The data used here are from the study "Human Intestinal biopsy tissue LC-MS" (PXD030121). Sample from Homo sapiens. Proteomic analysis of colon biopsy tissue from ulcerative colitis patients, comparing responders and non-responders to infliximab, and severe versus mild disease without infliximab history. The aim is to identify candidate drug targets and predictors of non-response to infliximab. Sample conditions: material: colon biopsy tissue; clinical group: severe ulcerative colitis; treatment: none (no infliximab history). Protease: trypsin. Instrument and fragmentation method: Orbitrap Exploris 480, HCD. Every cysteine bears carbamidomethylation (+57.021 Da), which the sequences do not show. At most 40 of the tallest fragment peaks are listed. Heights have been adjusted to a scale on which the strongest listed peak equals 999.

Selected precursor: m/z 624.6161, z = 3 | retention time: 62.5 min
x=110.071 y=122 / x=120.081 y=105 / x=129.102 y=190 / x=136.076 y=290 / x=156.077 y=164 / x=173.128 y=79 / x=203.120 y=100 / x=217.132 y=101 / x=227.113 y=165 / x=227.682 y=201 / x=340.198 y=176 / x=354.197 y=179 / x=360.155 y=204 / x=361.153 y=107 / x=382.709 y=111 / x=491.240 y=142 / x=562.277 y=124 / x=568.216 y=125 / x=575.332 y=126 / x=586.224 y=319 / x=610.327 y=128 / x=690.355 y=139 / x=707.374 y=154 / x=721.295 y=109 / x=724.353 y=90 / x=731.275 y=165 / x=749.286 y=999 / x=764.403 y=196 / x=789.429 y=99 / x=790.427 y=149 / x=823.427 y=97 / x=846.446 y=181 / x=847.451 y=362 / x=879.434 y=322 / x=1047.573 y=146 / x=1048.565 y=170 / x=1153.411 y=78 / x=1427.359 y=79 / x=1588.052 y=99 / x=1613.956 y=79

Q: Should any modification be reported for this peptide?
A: Nope.

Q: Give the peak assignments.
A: {"156.077": "y1", "227.113": "y2", "340.198": "y3", "610.327": "y6", "707.374": "y7", "354.197": "y7++", "764.403": "y8", "382.709": "y8++", "879.434": "y9", "562.277": "y11++", "586.224": "b5", "749.286": "b6", "690.355": "y7-NH3", "568.216": "b5-H2O", "731.275": "b6-H2O", "721.295": "a6", "360.155": "int(PFD)", "110.071": "immonium H", "120.081": "immonium F", "136.076": "immonium Y"}

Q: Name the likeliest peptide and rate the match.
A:
1) EHGDFYPFDGPGNVLAH - 0.99

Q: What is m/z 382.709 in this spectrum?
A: m/z: 382.709 | Ion: y8++ | Description: the last 8 residues (GPGNVLAH), charge 2+

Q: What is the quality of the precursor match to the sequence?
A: Theory gives m/z 624.6164; the error is then -0.5 ppm.

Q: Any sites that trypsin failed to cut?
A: None were missed.

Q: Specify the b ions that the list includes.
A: b5 and b6.